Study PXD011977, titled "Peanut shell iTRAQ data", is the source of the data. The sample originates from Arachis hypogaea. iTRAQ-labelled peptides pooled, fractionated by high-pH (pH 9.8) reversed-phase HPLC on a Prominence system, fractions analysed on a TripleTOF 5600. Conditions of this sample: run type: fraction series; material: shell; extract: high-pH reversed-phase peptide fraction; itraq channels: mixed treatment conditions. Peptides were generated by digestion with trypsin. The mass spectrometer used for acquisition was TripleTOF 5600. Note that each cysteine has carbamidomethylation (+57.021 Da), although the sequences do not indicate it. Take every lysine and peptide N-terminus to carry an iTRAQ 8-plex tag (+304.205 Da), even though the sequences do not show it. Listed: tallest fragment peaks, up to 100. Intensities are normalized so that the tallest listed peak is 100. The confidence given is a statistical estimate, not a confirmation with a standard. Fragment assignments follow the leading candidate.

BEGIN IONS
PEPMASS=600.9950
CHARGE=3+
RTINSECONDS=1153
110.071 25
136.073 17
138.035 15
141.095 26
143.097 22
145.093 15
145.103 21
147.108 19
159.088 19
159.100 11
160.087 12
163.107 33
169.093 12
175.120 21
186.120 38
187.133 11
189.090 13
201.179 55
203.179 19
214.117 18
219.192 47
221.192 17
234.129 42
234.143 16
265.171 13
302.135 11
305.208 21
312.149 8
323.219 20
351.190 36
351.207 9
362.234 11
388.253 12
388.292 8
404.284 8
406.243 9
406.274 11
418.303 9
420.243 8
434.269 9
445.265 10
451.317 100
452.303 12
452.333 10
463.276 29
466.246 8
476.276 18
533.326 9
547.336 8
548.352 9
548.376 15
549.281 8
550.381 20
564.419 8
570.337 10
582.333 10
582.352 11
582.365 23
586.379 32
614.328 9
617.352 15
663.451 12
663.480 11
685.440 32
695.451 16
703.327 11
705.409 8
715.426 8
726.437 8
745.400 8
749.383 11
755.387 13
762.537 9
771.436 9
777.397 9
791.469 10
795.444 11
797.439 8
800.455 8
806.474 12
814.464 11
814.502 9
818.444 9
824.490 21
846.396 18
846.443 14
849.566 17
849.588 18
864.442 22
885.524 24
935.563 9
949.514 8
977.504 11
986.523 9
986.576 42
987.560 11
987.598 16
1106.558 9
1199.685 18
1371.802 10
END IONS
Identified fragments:
445.265  b2-H2O
451.317  y1
463.276  b2
582.365  y2
617.352  b4
695.451  y3
777.397  b5
806.474  y4-H2O
824.490  y4
846.396  b6-H2O
949.514  a7
977.504  b7
1106.558  b8
Proposed peptide: TGPGCSIELMK - 99%
Theoretical neutral mass: 1799.9735 Da; Intensity explained: 17%; Precursor neutral mass: 1799.963 Da